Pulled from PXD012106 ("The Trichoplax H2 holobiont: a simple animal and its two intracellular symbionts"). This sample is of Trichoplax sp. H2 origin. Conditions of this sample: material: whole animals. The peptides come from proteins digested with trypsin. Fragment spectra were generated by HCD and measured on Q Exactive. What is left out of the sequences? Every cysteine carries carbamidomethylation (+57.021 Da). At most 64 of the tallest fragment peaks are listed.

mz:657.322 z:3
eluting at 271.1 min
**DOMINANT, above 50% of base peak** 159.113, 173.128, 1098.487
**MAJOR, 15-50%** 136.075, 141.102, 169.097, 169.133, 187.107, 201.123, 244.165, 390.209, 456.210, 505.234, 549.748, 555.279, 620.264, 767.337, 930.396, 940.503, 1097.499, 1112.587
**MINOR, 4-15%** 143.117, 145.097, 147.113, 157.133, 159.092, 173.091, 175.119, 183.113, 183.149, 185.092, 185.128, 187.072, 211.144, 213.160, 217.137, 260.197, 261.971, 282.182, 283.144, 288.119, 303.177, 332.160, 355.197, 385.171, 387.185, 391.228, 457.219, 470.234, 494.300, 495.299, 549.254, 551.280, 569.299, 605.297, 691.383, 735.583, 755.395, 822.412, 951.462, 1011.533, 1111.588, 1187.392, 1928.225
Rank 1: SVTDAVVTVPAYFN[Deamidated]DSQR [99%]
Molecular formula: C86H132N22O31
Theoretical neutral mass: 1968.9429 Da
Explained intensity: 63%
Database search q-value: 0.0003
Precursor neutral mass: 1968.944 Da
Identified fragments:
175.119 → y1
303.177 → y2
390.209 → y3
505.234 → y4
620.264 → y5
767.337 → y6
930.396 → y7
1098.487 → y9
549.748 → y9^2
187.107 → b2
169.097 → b2-H2O
385.171 → b4-H2O
456.210 → b5-H2O
555.279 → b6-H2O
755.395 → b8-H2O
159.113 → a2
173.128 → internal VT-CO
183.113 → internal VT-H2O
187.072 → internal DA
201.123 → internal VT
288.119 → internal TDA
332.160 → internal PAY
387.185 → internal VTDA
136.075 → imm(Y)